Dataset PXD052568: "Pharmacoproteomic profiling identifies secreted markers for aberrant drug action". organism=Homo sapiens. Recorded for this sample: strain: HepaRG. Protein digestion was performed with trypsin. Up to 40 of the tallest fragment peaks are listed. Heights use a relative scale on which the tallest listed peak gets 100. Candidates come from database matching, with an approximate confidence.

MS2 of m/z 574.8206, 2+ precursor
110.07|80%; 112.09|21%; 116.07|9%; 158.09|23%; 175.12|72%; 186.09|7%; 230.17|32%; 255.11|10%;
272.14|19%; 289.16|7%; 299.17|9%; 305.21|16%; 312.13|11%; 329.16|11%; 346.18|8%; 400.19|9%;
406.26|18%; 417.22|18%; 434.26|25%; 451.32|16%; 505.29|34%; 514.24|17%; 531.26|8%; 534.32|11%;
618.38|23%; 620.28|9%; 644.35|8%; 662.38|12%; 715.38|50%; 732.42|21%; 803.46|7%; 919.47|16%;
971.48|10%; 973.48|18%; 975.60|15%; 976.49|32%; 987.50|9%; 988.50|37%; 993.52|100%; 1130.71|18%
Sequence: [TMTpro]-EALNAGNR (99%)
Molecular formula: C41[13C]7H82N14[15N]2O16
Precursor mass error: -0.3 ppm
Intensity explained: 49%
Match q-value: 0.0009
Residues the ladder does not order: none
Interpreted peaks:
175.12 → y1
289.16 → y2
346.18 → y3
417.22 → y4
531.26 → y5
644.35 → y6
715.38 → y7
434.26 → b1
505.29 → b2
618.38 → b3
732.42 → b4
803.46 → b5
158.09 → y1-17
272.14 → y2-17
329.16 → y3-17
400.19 → y4-17
514.24 → y5-17
406.26 → a1
186.09 → NA internal
299.17 → ALN internal
112.09 → immonium R-17
305.21 → intact tag